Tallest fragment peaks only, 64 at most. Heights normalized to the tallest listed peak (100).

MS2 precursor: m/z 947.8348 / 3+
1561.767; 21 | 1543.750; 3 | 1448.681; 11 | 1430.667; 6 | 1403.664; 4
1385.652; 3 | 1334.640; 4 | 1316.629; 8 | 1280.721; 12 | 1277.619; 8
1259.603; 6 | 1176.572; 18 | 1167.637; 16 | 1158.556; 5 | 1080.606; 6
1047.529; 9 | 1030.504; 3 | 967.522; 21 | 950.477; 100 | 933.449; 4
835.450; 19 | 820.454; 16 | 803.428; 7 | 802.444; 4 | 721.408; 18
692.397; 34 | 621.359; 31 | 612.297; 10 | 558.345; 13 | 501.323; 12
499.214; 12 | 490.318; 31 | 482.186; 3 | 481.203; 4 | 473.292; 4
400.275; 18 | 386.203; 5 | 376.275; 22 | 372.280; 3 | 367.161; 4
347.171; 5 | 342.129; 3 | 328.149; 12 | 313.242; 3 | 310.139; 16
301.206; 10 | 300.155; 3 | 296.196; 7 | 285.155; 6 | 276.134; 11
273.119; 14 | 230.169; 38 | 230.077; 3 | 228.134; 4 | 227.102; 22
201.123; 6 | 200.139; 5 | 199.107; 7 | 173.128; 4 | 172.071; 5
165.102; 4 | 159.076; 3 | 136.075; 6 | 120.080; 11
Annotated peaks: y(1)+ at 376.275 | y(2)+ at 490.318 | y(3)+ at 621.359 | y(4)+ at 692.397 | y(5)+ at 820.454 | y(6)+ at 967.522 | y(7)+ at 1080.606 | y(8)+ at 1167.637 | y(9)+ at 1280.721 | b(1)+ at 301.206 | b(2)+ at 400.275 | b(3)+ at 501.323 | b(4)+ at 558.345 | b(5)+ at 721.408 | b(6)+ at 835.450 | b(7)+ at 950.477 | b(8)+ at 1047.529 | b(9)+ at 1176.572 | b(10)+ at 1277.619 | b(11)+ at 1334.640 | b(12)+ at 1448.681 | b(13)+ at 1561.767 | y(2)-NH3+ at 473.292 | y(5)-NH3+ at 803.428 | b(7)-NH3+ at 933.449 | b(8)-NH3+ at 1030.504 | b(9)-H2O+ at 1158.556 | b(10)-H2O+ at 1259.603 | b(11)-H2O+ at 1316.629 | b(12)-H2O+ at 1430.667 | b(13)-H2O+ at 1543.750 | a(2)+ at 372.280 | int TG at 159.076 | int GN at 172.071 | int VT-CO at 173.128 | int PE-CO at 199.107 | int NI-CO at 200.139 | int VT at 201.123 | int PE at 227.102 | int NI at 228.134 | int ND at 230.077 | int TGN at 273.119 | int FQ at 276.134 | int GNI at 285.155 | int PET-H2O at 310.139 | int PET at 328.149 | int DPE at 342.129 | int FQA at 347.171 | int TGNI at 386.203 | int PETGN at 499.214 | int PETGNI at 612.297 | immonium F at 120.080 | immonium Y at 136.075 | intact tag at 230.169
Candidates:
1. (tmt)-AVTGYNDPETGNIISLFQAMNK(tmt) 99%
PTMs: a TMT 6/10/11-plex tag on the N-terminus and a TMT 6/10/11-plex tag on K22; Formula: C120[13C]8H203N29[15N]2O39S; Calculated monoisotopic mass: 2840.4784 Da; Source protein: Desmoplakin (DSP, P15924); Protein positions: 2335-2356; Taxon: Homo sapiens; Precursor neutral mass: 2840.483 Da

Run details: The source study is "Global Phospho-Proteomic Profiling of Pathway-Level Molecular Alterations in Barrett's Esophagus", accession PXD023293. The sample analysed here came from Homo sapiens. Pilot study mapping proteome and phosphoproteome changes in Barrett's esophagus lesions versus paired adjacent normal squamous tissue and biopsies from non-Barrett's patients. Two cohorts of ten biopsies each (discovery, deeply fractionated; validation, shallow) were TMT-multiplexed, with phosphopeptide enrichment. The sample: material: esophageal biopsy; multiplexed: Barrett's esophagus, paired adjacent normal and non-Barrett's control biopsies. The proteins had been digested by trypsin. Analysis was carried out on Q Exactive HF-X. Multiply charged fragments may be listed at their singly charged m/z, since the data were charge-deconvoluted.